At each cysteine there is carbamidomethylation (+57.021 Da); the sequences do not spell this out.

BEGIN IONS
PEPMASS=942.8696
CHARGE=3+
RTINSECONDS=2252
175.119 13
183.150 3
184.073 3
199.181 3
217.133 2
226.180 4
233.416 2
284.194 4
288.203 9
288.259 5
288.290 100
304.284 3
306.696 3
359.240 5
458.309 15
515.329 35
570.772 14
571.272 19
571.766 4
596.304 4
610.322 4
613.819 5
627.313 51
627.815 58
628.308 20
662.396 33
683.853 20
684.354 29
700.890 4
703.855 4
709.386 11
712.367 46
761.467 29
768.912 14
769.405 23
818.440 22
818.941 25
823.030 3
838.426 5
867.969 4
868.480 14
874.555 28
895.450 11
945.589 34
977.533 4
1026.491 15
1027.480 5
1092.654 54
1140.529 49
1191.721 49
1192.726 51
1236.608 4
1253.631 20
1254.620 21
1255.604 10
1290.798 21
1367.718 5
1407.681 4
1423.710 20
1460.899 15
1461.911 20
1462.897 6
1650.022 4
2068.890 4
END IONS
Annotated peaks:
175.119,y1 +R
288.203,y2 +L
359.240,y3 +A
458.309,y4 +V
515.329,y5 +G
662.396,y6 +F
761.467,y7 +V
874.555,y8 +I
945.589,y9 +A
1092.654,y10 +F
1191.721,y11 +V
1290.798,y12 +V
1460.899,y14 +GL
610.322,b6
709.386,b7 +V
838.426,b8 +E
895.450,b9 +G
1026.491,b10 +M
1140.529,b11 +N
1253.631,b12 +I
1423.710,b14 +LG
284.194,ILG internal
1192.726,y11 iso1
1461.911,y14 iso1
Ranked matches:
- VPVGQEVEGMNILGLVVFAIVFGVALR - 90%
- PVVGQEVEGMNILGLVVFAIVFGVALR - 5%
Molecular formula: C132H216N32O34S | Calculated mass: 2825.5877 Da | Precursor mass error: -0.3 ppm | Explained intensity: 49% | Source protein: Neutral amino acid transporter B(0) (SLC1A5, Q15758) | Organism: Homo sapiens

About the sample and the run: In terms of species, the sample is from Homo sapiens. Experimental condition: strain: HEK293T; material: virus-like particles; genotype: GAG-unrelated bait (control). Proteins were subjected to digestion with trypsin. Tandem mass spectra were obtained by HCD.